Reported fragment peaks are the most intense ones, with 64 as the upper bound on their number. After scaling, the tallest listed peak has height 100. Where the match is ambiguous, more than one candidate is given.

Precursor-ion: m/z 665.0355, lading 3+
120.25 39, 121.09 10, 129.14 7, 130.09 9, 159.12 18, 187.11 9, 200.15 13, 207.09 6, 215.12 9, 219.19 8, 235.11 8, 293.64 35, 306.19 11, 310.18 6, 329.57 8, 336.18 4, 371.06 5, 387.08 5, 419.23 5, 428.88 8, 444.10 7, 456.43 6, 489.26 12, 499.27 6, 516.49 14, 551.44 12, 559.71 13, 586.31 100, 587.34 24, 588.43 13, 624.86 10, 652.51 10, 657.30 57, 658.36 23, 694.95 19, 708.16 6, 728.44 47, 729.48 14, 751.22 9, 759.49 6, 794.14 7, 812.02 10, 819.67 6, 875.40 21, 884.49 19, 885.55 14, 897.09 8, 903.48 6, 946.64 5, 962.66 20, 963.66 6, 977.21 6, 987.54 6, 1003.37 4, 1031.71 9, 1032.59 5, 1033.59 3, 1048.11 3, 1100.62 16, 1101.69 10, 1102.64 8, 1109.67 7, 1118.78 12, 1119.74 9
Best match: LTIKEIWFSFAAPTNVR
ID confidence: firm, 99%
PTMs: none
Chemical formula: C95H145N23O24
Share of listed intensity explained: 67%
Bonds covered: 9 of 16
Taxon: Mus musculus
Residues whose order the peaks leave open: L1-T2, I3-K4, E5-W7, T14-R17
Assignments:
  489.26 y4
  586.31 y5 +P
  657.30 y6 +A
  728.44 y7 +A
  875.40 y8 +F
  962.66 y9 +S
  1109.67 y10 +F
  215.12 b2 +LT
  456.43 b4 +IK
  884.49 b7 +EIW
  1031.71 b8 +F
  516.49 b8++
  1118.78 b9 +S
  559.71 b9++
  310.18 b3-H2O
  1100.62 b9-H2O
  187.11 a2
  293.64 y5++ or b5++
  120.25 imm. F
  159.12 imm. W
  587.34 y5 13C
  658.36 y6 13C
  729.48 y7 13C
  885.55 b7 13C
  963.66 y9 13C
  1032.59 b8 13C
  1101.69 b9-H2O 13C
  1119.74 b9 13C

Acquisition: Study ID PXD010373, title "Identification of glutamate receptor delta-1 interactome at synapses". The sample was taken from Mus musculus. Recorded for this sample: strain: Swiss; material: brain synaptic membrane fraction; time: postnatal day 15; extract: immunoprecipitation, on-bead tryptic digest. The enzyme used for digestion was trypsin. Acquisition: HCD on Orbitrap Fusion Lumos. MS2 resolution: low (0.5 m/z tolerance).